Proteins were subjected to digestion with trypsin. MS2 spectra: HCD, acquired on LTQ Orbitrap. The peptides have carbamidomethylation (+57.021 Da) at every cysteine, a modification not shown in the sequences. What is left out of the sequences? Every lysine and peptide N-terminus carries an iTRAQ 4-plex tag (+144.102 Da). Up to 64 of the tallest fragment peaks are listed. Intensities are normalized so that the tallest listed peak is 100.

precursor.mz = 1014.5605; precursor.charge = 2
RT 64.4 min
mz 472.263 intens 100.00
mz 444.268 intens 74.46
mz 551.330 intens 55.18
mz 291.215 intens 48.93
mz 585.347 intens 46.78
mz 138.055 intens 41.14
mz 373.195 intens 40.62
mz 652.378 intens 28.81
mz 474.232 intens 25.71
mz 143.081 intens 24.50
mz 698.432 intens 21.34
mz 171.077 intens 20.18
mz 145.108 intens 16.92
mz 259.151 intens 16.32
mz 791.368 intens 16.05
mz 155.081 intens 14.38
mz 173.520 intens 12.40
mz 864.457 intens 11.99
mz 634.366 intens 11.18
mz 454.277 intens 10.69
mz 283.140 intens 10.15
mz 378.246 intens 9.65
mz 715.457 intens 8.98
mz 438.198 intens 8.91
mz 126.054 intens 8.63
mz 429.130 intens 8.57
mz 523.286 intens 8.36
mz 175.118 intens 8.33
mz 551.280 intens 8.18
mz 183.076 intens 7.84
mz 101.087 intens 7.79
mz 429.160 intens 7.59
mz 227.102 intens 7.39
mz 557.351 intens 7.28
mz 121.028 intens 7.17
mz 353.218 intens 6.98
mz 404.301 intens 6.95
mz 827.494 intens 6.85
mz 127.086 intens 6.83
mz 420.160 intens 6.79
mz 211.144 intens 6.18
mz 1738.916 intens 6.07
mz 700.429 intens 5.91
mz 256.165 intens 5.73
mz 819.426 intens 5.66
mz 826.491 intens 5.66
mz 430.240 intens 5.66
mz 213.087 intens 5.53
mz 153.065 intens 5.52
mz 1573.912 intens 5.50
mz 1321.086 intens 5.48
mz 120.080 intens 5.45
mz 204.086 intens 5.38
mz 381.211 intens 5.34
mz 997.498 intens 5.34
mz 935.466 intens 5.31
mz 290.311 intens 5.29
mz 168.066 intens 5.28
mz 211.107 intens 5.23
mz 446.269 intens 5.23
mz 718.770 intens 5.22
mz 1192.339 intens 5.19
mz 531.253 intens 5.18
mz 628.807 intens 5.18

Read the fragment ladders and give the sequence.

Neutral mass 2027.106 Da (precursor m/z 1014.5605, 2+).

Reading the y ions from the C-terminus, with water plus a proton (19.018) as the start:
y1 291.215: +272.197 = K(+144.10)
y2 454.277: +163.062 = Y
y3 551.330: +97.053 = P
y4 652.378: +101.048 = T
y6 864.457: +212.079 = maybe D + P; order not shown
Difference between MH+ and the last y ion: 1163.66 = a gap, not read here

From a start of one proton (1.007), the b ions read from the N-terminal end:
b1 259.151: +258.144 = N with the terminal +144.10
b2 373.195: +114.044 = N
b3 472.263: +99.068 = V
b4 585.347: +113.084 = L/I
b5 698.432: +113.085 = L/I
b6 826.491: +128.059 = Q

Given the precursor mass, the b ion at 826.491 and the y ion at 864.457 break bonds that are 338.17 apart: a gap, not read here

Putting the steps together: NNVLLQ(338.17 Da)(212.079 Da)TPYK. This is not a full sequence. L is written for L/I.

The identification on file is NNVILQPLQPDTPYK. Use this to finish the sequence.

338.17 Da is PLQ, whose residues add up to 338.195.
212.079 Da is PD, whose residues add up to 212.080.
The peptide's calculated mass is 2027.130 Da.

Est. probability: 90%
Marked peaks:
145.11 → cleaved tag
211.14 → int PL
213.09 → int PD
259.15 → b(1)
291.22 → y(1)
373.20 → b(2)
444.27 → a(3)
454.28 → y(2)
472.26 → b(3)
551.28 → int PLQPD
551.33 → y(3)
557.35 → a(4)
585.35 → b(4)
634.37 → y(4)-H2O
652.38 → y(4)
698.43 → b(5)
826.49 → b(6)
864.46 → y(6)